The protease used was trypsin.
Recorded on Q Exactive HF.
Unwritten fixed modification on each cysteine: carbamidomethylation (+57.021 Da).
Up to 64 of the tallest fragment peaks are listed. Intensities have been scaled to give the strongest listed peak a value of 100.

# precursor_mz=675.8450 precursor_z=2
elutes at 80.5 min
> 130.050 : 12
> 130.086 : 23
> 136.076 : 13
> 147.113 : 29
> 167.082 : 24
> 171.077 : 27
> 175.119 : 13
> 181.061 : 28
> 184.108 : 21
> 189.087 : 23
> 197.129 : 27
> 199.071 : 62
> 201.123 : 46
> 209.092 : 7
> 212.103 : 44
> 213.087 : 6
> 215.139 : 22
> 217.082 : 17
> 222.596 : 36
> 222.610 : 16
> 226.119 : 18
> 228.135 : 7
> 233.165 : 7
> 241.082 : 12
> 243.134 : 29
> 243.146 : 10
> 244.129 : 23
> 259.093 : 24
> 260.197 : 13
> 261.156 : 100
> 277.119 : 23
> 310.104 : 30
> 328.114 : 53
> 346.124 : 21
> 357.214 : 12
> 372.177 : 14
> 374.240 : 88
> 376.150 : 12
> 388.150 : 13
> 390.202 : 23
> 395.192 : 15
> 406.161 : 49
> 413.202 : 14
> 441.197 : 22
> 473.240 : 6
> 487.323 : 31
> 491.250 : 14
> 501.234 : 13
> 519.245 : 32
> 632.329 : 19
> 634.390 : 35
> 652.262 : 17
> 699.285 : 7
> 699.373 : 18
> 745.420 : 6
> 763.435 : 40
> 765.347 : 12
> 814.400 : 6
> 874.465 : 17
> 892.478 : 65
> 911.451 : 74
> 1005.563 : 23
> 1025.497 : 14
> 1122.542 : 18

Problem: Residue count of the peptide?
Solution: It has 11 residues.

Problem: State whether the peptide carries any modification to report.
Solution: No, nothing to report.

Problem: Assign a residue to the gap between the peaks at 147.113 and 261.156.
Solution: Taking the difference yields 114.043, in agreement with asparagine (N), residue mass 114.043.

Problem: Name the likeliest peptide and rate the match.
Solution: ESEIEEFIINK
Conf.: secure, 99%

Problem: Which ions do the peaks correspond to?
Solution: 130.086: y1-NH3, 147.113: y1, 189.087: a2, 199.071: b2-H2O, 215.139: EI-CO internal, 217.082: b2, 228.135: IN internal, 241.082: EE-H2O internal, 243.134: EI internal, 243.146: y2-H2O, 244.129: y2-NH3, 259.093: EE internal, 261.156: y2, 277.119: EF internal, 328.114: b3-H2O, 346.124: b3, 357.214: y3-NH3, 372.177: EIE internal, 374.240: y3, 388.150: EEF-H2O internal, 390.202: EFI internal, 406.161: EEF internal, 441.197: b4-H2O, 487.323: y4, 519.245: IEEF internal, 634.390: y5, 699.285: b6-H2O, 745.420: y6-H2O, 763.435: y6, 874.465: y7-H2O, 892.478: y7, 1005.563: y8

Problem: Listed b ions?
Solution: b2 and b3.

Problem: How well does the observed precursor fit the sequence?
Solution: Error in ppm: +2.9 (calculated m/z 675.8430).

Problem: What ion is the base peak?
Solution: That peak, m/z 261.156, is y2: the last 2 residues (NK), charge 1+.

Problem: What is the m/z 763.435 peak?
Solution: The signal at m/z 763.435 corresponds to y6, namely the last 6 residues (EFIINK), charge 1+.